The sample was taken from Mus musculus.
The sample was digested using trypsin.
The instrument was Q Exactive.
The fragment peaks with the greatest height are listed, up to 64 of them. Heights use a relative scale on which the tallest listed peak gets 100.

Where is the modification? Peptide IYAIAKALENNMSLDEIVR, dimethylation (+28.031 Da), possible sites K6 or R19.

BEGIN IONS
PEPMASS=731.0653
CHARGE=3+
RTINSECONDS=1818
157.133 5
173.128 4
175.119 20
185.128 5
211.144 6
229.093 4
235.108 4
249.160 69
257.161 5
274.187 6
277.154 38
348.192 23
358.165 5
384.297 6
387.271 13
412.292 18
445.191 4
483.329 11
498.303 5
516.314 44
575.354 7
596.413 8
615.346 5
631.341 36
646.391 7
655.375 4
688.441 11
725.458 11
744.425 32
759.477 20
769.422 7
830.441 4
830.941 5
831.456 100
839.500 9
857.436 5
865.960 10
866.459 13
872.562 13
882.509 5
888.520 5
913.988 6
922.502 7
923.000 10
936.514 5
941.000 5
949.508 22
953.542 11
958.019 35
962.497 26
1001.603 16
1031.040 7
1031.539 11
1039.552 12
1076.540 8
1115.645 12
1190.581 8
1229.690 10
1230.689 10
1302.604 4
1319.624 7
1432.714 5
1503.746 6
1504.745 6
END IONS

Localized to K6: IYAIAK[Dimethyl]ALENNMSLDEIVR. Evidence: y4+ at 516.314, y5+ at 631.341 and y7+ at 831.456. Fits K6. Does not fit R19.

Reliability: 90%
Matched peaks: 175.119 (y1+), 274.187 (y2+), 387.271 (y3+), 516.314 (y4+), 631.341 (y5+), 744.425 (y6+), 831.456 (y7+), 962.497 (y8+), 1076.540 (y9+), 1190.581 (y10+), 1319.624 (y11+), 1432.714 (y12+), 1503.746 (y13+), 830.441 (y14++), 865.960 (y15++), 922.502 (y16++), 958.019 (y17++), 1039.552 (y18++), 277.154 (b2+), 348.192 (b3+), 688.441 (b6+), 759.477 (b7+), 872.562 (b8+), 1001.603 (b9+), 1115.645 (b10+), 1229.690 (b11+), 615.346 (b11++), 257.161 (y2-NH3+), 498.303 (y4-H2O+), 1302.604 (y11-NH3+), 913.988 (y16-NH3++), 949.508 (y17-NH3++), 1031.040 (y18-NH3++), 249.160 (a2+), 157.133 (int AI-CO), 185.128 (int AI), 229.093 (int NN), 235.108 (int YA), 412.292 (int AIAK[Dimethyl]), 445.191 (int SLDE), 830.941 (y14++ iso1), 866.459 (y15++ iso1), 923.000 (y16++ iso1), 1031.539 (y18-NH3++ iso1), 1230.689 (b11+ iso1), 1504.745 (y13+ iso1)